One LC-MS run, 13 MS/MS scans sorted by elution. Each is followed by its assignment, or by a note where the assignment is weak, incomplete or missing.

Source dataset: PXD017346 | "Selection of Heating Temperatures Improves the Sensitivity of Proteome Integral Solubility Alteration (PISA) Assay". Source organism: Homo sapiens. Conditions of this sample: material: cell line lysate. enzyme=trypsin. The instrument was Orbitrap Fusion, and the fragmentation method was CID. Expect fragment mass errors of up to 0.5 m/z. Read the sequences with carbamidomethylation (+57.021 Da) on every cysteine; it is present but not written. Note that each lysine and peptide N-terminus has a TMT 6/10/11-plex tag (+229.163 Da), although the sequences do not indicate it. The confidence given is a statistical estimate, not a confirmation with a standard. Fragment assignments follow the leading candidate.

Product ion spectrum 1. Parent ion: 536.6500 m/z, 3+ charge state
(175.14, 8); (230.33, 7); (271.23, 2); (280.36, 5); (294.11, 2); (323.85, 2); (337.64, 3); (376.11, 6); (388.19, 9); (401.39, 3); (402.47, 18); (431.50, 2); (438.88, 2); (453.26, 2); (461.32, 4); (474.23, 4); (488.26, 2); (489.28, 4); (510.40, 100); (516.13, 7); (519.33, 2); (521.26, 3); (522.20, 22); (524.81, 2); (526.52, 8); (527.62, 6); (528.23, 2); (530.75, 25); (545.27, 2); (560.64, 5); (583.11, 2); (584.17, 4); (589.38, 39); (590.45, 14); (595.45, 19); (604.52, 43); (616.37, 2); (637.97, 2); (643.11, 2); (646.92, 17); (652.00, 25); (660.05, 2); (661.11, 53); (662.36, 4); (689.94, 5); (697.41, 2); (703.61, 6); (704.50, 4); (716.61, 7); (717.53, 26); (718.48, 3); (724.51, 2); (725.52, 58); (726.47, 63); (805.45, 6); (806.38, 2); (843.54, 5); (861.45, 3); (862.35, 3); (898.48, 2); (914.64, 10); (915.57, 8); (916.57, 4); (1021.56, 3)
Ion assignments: 175.14 = y1 +R, 401.39 = y3 +LI, 488.26 = y4 +S, 589.38 = y5 +T, 805.45 = y7 +TD, 1021.56 = y9 +SE, 402.47 = b3 2+ +KSE, 510.40 = b5 2+ +TD, 604.52 = b7 2+ +TS, 661.11 = b8 2+ +L, 717.53 = b9 2+ +I, 595.45 = b7-H2O 2+, 652.00 = b8-H2O 2+, 530.75 = precursor-H2O 3+, 590.45 = y5 13C, 806.38 = y7 13C
Call: KSETDTSLIR
Confidence in the match: 99%
Mass error: -0.9 ppm | Share of listed intensity explained: 54% | Backbone bonds with an ion: 7 of 9 | Termini: one end was not made by the enzyme

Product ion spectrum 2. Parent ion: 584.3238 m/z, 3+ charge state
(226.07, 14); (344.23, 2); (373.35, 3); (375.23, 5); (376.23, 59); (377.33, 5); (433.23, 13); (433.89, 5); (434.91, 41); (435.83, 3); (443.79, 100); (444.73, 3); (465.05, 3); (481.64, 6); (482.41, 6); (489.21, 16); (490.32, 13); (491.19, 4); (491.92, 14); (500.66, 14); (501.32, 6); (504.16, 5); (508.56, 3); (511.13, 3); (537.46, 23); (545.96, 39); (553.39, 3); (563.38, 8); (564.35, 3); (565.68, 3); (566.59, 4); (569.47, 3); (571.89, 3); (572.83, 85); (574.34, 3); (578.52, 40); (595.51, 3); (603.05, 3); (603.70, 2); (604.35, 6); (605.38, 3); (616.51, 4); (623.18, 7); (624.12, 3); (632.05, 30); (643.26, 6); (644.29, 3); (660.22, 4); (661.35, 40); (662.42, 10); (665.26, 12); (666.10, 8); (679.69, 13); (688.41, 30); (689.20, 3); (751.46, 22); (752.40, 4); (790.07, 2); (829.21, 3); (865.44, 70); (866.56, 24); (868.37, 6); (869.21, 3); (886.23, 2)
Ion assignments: 376.23 = y1 +K, 489.21 = y2 +L, 661.35 = y4 +N(deam)G, 443.79 = y6 2+ +PQ, 500.66 = y7 2+ +N, 574.34 = y8 2+ +M(ox), 344.23 = b1 +N, 604.35 = b3 +FL, 751.46 = b4 +M(ox), 865.44 = b5 +N, 433.23 = b5 2+, 545.96 = b7 2+ +PQ, 632.05 = b9 2+ +N(deam)G, 688.41 = b10 2+ +L, 578.52 = precursor-H2O 3+, 377.33 = y1 13C, 605.38 = b3 13C, 662.42 = y4 13C, 752.40 = b4 13C, 866.56 = b5 13C
Call: NFLM(ox)NPQN(deam)GLK
Confidence in the match: 98%
Mass error: +0.4 ppm | Share of listed intensity explained: 59% | Backbone bonds with an ion: 7 of 10

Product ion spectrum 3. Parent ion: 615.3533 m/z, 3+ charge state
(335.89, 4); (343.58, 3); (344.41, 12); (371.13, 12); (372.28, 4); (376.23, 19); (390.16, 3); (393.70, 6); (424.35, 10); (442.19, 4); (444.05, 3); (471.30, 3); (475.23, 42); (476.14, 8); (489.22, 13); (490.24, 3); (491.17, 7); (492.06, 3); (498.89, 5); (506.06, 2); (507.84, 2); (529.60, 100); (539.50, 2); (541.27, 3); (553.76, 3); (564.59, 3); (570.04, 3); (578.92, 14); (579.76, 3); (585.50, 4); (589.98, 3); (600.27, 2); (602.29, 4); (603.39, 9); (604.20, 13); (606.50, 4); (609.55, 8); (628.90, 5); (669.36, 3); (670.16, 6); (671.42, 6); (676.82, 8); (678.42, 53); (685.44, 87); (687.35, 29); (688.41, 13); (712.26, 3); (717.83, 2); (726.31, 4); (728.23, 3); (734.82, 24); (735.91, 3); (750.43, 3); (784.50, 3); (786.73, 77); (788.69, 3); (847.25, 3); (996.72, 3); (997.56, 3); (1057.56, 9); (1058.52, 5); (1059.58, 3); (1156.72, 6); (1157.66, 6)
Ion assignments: 376.23 = y1 +K, 491.17 = y2 +D, 424.35 = y5 2+ +CPV, 1057.56 = y7 +PI, 529.60 = y7 2+, 996.72 = b7, 676.82 = b10 2+ +CPV, 734.82 = b11 2+ +D, 344.41 = y4 2+ or b4 2+, 578.92 = y8 2+ or b8 2+, 687.35 = y4 or b4, 1058.52 = y7 13C
Call: ELNTVPICPVDK picked at isotope +1
Confidence in the match: 99%
Share of listed intensity explained: 33% | Backbone bonds with an ion: 4 of 11

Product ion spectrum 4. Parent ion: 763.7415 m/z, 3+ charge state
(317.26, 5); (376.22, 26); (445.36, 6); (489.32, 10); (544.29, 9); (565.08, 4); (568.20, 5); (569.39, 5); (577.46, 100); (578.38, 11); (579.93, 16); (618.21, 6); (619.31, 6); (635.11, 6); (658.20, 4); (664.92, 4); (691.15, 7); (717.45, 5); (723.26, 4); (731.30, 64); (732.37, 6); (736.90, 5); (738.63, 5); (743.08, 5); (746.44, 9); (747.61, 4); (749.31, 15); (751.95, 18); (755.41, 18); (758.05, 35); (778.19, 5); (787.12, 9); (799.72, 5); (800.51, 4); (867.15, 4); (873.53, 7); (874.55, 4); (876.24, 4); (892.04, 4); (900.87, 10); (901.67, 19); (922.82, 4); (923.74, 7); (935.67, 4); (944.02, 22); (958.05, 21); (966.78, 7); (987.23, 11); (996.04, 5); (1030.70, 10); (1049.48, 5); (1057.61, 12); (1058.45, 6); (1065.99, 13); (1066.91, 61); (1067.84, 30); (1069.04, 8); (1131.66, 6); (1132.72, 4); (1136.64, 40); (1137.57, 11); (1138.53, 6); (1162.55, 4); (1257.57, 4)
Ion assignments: none made
Call: no confident match

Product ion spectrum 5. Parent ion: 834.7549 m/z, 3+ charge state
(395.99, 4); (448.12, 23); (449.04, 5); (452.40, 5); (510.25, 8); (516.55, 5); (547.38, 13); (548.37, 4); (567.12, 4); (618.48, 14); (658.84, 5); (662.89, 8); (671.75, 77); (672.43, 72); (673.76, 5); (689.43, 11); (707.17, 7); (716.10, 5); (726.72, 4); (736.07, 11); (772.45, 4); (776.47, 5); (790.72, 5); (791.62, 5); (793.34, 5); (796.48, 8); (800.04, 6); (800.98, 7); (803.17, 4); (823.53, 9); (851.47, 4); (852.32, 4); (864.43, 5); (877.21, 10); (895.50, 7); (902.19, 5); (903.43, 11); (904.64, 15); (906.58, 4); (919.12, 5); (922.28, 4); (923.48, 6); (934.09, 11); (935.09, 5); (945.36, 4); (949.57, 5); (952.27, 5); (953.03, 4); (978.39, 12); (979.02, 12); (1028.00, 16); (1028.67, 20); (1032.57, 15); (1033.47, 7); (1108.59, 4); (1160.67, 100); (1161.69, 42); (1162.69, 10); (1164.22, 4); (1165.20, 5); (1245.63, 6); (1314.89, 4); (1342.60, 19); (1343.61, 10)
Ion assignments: 448.12 = y3 +CLR, 547.38 = y4 +V, 618.48 = y5 +A, 776.47 = y7 +SA, 904.64 = y9 +AG, 1245.63 = y12 +PDE, 1342.60 = y13 +P, 671.75 = y13 2+, 736.07 = y14 2+ +Q, 903.43 = b5, 1032.57 = b6 +E, 1160.67 = b7 +Q, 800.04 = b11 2+, 978.39 = b16 2+, 1028.00 = b17 2+ +V, 662.89 = y13-H2O 2+, 772.45 = b4-H2O, 934.09 = b15-H2O 2+, 689.43 = y6 or b3, 449.04 = y3 13C, 548.37 = y4 13C, 1161.69 = b7 13C, 1343.61 = y13 13C
Call: QIW(diox)TLEQPPDEAGSAAVCLR
Confidence in the match: 85%
Mass error: +0.2 ppm | Share of listed intensity explained: 58% | Backbone bonds with an ion: 9 of 19

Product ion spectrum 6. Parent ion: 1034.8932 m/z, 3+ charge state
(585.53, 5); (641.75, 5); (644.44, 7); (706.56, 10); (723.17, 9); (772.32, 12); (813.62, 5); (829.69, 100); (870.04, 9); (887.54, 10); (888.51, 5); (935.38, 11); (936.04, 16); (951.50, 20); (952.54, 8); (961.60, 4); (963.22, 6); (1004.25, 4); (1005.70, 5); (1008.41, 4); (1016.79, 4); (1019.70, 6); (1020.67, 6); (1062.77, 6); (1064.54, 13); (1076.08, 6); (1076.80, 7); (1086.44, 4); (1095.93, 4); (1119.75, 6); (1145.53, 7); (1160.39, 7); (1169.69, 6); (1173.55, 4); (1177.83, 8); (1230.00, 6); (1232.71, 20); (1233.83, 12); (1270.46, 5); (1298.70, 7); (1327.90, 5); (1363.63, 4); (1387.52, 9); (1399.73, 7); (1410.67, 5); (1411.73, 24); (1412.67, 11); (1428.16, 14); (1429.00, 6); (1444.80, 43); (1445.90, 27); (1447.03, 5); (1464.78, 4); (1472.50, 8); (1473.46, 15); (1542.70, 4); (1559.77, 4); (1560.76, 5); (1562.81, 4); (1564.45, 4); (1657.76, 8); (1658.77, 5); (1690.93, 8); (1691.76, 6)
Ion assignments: 951.50 = y6, 1064.54 = y7 +I, 1411.73 = y10 +PHL, 706.56 = y10 2+, 1387.52 = y22 2+, 644.44 = b4, 1086.44 = b8, 1399.73 = b11 +TIV, 1562.81 = b12 +Y, 1690.93 = b13 +Q, 963.22 = b15 2+ +PH, 1019.70 = b16 2+ +L, 1076.08 = b17 2+ +I, 1119.75 = b18 2+ +S, 1363.63 = b22 2+, 952.54 = y6 13C, 1412.67 = y10 13C, 1691.76 = b13 13C
Call: VSLDNQEATIVYQPHLISVEEMK picked at isotope +1
Confidence in the match: 99%
Share of listed intensity explained: 25% | Backbone bonds with an ion: 11 of 22

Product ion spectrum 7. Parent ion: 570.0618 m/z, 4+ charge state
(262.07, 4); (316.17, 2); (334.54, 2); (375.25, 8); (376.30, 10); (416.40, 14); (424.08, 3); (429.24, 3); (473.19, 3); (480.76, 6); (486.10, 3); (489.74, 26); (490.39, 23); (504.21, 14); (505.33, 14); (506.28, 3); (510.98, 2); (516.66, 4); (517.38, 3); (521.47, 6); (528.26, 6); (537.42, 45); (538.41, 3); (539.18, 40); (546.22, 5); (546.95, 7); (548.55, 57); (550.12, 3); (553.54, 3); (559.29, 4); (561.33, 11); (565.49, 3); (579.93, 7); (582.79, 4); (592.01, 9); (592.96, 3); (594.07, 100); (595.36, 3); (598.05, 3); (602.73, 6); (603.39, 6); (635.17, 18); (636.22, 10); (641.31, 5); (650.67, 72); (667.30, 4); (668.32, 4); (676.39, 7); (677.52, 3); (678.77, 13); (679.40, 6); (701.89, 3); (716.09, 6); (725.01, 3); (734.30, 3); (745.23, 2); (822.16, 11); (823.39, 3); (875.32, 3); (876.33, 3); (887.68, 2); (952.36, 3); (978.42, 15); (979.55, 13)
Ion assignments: 262.07 = y2 +SR, 375.25 = y3 +I, 504.21 = y4 +E, 635.17 = y5 +M, 978.42 = y8 +MT(-h2o)E, 489.74 = y8 2+, 546.22 = y9 2+ +I, 602.73 = y10 2+ +L, 667.30 = y11 2+ +E, 416.40 = b3 2+ +KED, 537.42 = b5 2+ +LE, 594.07 = b6 2+ +L, 650.67 = b7 2+ +I, 822.16 = b10 2+ +MT(-h2o)E, 636.22 = y5 13C
Call: KEDLELIMT(-h2o)EMEISR
Confidence in the match: 65%
Also possible: KEDLELIMTE(-h2o)MEISR, 25%
These differ only in where the modification sits.

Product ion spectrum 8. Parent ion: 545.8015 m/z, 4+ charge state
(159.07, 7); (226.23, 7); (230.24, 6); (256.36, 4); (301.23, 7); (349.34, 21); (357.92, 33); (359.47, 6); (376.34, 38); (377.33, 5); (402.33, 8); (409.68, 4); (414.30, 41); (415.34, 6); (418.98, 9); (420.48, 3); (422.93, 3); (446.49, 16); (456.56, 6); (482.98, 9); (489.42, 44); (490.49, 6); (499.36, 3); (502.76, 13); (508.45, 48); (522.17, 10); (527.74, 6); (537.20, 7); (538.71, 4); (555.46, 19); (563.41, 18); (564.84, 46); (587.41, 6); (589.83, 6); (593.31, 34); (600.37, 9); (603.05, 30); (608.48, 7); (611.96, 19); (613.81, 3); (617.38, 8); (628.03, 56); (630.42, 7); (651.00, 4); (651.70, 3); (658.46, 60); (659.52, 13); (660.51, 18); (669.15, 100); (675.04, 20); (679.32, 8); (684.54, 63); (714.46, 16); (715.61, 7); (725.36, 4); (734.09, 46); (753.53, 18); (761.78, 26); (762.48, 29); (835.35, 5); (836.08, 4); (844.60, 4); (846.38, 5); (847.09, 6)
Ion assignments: 376.34 = y1 +K, 489.42 = y2 +I, 617.38 = y3 +Q, 714.46 = y4 +P, 357.92 = y4 2+, 611.96 = y8 2+, 669.15 = y9 2+ +N, 761.78 = y10 2+ +W, 301.23 = b1 +A, 414.30 = b2 +L, 658.46 = b4 +PF, 844.60 = b5 +W, 563.41 = b7 2+ +NE(ca), 628.03 = b8 2+ +E, 684.54 = b9 2+ +I, 734.09 = b10 2+ +V, 600.37 = y3-NH3, 603.05 = y8-H2O 2+, 630.42 = a4, 159.07 = immonium W, 377.33 = y1 13C, 415.34 = b2 13C, 490.49 = y2 13C, 659.52 = b4 13C, 715.61 = y4 13C
Call: ALPFWNEEIVPQIK and a calcium ion in place of two protons (+37.947 Da), position not fixed by the fragments
Confidence in the match: 90%

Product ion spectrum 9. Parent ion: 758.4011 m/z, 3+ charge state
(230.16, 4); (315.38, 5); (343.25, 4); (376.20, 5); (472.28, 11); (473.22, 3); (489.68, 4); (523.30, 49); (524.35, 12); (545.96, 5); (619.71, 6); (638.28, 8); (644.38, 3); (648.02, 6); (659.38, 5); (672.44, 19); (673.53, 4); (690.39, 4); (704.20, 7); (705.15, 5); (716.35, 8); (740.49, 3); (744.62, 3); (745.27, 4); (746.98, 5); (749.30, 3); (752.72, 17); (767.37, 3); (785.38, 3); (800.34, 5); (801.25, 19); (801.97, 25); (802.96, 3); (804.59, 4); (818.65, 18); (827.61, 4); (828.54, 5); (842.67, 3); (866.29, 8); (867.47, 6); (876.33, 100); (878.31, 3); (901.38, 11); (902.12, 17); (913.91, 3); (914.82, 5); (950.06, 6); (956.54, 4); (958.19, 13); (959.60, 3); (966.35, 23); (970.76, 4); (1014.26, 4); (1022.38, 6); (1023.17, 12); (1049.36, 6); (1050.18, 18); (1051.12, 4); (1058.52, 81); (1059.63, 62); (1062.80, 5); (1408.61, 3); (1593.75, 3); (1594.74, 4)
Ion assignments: none made
Call: no peptide assigned

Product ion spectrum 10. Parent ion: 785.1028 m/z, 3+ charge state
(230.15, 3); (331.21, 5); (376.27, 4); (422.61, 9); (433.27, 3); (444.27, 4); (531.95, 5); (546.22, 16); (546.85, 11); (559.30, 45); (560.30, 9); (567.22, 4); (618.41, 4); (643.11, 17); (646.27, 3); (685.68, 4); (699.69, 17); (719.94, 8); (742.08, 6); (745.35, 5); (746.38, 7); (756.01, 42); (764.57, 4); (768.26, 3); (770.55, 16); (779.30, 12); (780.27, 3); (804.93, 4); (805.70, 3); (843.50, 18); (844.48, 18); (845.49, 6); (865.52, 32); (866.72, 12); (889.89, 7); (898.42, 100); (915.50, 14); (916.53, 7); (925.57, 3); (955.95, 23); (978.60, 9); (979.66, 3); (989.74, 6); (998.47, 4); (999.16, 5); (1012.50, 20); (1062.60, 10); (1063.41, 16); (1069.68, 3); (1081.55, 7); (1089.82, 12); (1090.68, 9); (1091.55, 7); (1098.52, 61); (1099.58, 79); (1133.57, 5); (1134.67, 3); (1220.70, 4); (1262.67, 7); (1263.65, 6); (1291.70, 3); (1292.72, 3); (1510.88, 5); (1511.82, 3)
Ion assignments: none made
Call: unassigned

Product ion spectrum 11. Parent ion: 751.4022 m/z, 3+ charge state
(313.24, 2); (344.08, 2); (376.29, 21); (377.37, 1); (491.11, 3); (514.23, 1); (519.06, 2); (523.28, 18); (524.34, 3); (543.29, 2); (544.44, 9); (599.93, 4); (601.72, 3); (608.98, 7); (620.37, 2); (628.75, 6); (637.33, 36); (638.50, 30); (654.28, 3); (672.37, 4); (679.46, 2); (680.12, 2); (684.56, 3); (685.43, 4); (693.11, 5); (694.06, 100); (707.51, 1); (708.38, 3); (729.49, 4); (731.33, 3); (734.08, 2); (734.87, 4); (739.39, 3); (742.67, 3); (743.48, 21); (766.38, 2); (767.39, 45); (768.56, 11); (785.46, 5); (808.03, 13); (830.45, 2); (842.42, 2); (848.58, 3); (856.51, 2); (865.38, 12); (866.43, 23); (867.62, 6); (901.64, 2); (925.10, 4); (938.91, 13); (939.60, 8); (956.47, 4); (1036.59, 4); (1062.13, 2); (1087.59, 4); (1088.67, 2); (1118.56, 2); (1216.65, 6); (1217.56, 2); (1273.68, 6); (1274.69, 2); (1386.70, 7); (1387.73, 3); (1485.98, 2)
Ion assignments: 376.29 = y1 +K, 523.28 = y2 +F, 767.39 = y4 +ED, 866.43 = y5 +V, 1036.59 = y7 +GL, 543.29 = b3 +LEA, 672.37 = b4 +E, 785.46 = b5 +L, 956.47 = b7 +GN, 1087.59 = b8 +M, 544.44 = b8 2+, 1216.65 = b9 +Q(deam), 608.98 = b9 2+, 1273.68 = b10 +G, 637.33 = b10 2+, 1386.70 = b11 +L, 694.06 = b11 2+, 743.48 = b12 2+ +V, 808.03 = b13 2+ +E, 865.38 = b14 2+ +D, 938.91 = b15 2+ +F, 620.37 = y3-H2O, 654.28 = b4-H2O, 599.93 = b9-H2O 2+, 856.51 = b14-H2O 2+, 377.37 = y1 13C, 524.34 = y2 13C, 768.56 = y4 13C, 867.62 = y5 13C, 1088.67 = b8 13C, 1217.56 = b9 13C, 1274.69 = b10 13C, 1387.73 = b11 13C
Call: LEAELGNMQ(deam)GLVEDFK
Confidence in the match: 90%
Also possible: LEAELGN(deam)MQGLVEDFK, 5%
These differ only in where the modification sits.
Mass error: +1.6 ppm | Share of listed intensity explained: 78% | Backbone bonds with an ion: 12 of 15

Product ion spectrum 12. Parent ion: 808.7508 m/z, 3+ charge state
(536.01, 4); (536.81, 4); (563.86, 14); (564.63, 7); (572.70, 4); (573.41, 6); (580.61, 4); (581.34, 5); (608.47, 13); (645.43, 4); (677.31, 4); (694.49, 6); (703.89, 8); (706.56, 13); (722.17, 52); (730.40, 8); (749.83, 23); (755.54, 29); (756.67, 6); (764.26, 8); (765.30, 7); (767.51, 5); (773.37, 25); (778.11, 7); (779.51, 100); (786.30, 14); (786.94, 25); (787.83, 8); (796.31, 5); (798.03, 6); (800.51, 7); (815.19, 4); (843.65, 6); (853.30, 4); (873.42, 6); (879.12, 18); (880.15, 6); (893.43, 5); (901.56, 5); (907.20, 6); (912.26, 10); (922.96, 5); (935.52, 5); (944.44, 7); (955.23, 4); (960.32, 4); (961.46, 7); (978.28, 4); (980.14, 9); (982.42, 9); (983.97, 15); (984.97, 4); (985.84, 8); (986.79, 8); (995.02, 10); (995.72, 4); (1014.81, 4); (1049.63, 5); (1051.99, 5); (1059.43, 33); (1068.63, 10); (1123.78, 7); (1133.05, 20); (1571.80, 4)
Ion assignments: 796.31 = y7, 853.30 = y8 +G, 982.42 = y9 +E, 730.40 = b6, 843.65 = b7 +L, 608.47 = b11 2+, 722.17 = b13 2+ +NL, 1571.80 = b14 +E, 786.94 = b14 2+, 815.19 = b15 2+ +G, 995.02 = b18 2+ +EET, 1133.05 = b20 2+ +FE, 985.84 = b18-H2O 2+, 1059.43 = b19-H2O 2+
Call: ASGATILSTLANLEGEETFEAA
Confidence in the match: 60%

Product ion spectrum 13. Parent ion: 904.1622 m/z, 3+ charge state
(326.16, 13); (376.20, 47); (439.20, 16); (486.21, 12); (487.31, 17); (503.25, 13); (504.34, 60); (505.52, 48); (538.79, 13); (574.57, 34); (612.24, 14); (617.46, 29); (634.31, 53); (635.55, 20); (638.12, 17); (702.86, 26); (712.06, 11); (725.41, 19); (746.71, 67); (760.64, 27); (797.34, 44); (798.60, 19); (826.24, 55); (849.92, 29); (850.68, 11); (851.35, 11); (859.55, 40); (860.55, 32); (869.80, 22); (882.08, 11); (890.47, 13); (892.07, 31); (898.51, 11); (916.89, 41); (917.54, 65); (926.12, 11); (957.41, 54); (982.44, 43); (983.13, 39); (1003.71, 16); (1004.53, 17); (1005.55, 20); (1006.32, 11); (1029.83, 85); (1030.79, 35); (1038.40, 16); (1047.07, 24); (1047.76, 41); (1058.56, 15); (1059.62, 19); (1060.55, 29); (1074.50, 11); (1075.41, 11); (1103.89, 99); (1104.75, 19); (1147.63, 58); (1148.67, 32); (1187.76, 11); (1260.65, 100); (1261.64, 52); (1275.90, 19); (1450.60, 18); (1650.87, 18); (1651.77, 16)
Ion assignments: 376.20 = y1 +K, 634.31 = y3 +EE, 797.34 = y4 +Y, 898.51 = y5 +T, 725.41 = y10 2+, 890.47 = b6, 1005.55 = b7 +D, 503.25 = b7 2+, 538.79 = b8 2+ +A, 1147.63 = b9 +A, 1260.65 = b10 +L, 849.92 = b14 2+, 957.41 = b16 2+ +LT, 1038.40 = b17 2+ +Y, 487.31 = y2-H2O, 1058.56 = b8-H2O, 1029.83 = b17-H2O 2+, 1148.67 = b9 13C, 1261.64 = b10 13C
Call: DLFGEVDAALPLDILTYEEK picked at isotope +1
Confidence in the match: 90%
Share of listed intensity explained: 36% | Backbone bonds with an ion: 10 of 19